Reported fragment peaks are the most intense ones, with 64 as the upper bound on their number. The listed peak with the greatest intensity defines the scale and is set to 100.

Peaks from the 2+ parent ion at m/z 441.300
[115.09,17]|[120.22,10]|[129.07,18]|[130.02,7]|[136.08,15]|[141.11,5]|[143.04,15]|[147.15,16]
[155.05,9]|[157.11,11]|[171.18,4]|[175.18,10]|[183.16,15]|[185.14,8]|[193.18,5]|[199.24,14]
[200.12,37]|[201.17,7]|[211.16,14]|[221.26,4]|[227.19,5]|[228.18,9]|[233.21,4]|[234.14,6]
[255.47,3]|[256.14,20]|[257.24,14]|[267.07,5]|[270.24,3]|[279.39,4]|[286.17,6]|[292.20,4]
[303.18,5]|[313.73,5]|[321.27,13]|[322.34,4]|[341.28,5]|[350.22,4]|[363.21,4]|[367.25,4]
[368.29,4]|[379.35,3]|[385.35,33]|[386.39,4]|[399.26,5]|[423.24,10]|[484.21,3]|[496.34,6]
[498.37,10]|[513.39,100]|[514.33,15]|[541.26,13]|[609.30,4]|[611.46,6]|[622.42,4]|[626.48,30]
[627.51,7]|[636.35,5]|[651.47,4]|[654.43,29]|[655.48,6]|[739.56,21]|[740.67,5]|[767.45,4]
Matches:
#1 AALLPLRK - 99%
Molecular formula: C41H76N12O9; Calculated mass: 880.5858 Da; Backbone bonds with an ion: 5 of 7; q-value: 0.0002; From protein: 3-isopropylmalate dehydrogenase (leuB, P56933); Protein positions: 93-100; Order taken from the database: P5-L6
Assignments: 513.39 [y_4+]; 626.48 [y_5+]; 739.56 [y_6+]; 256.14 [b_3+]; 129.07 [y_1-H2O+]; 115.09 [a_2+]; 147.15 [y_1+]; 143.04 [b_2+]; 514.33 [y_4+ M+1]; 228.18 [a_3+]; 627.51 [y_5+ M+1]; 496.34 [y_4-NH3+]; 286.17 [y_2-NH3+]; 399.26 [y_3-NH3+]; 303.18 [y_2+]; 341.28 [a_4+]; 313.73 [y_5++]; 740.67 [y_6+ M+1]

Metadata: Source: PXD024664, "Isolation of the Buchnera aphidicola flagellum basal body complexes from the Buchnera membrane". The sample comes from Buchnera aphidicola str. APS (Acyrthosiphon pisum). Sample details: strain: APS (symbiont of Acyrthosiphon pisum); material: Buchnera cells isolated from pea aphids; host: Acyrthosiphon pisum line LSR1, 4th instar. The enzyme used for digestion was trypsin. Instrument | Orbitrap Fusion. Fragments were measured at unit resolution, so match them within 0.5 m/z.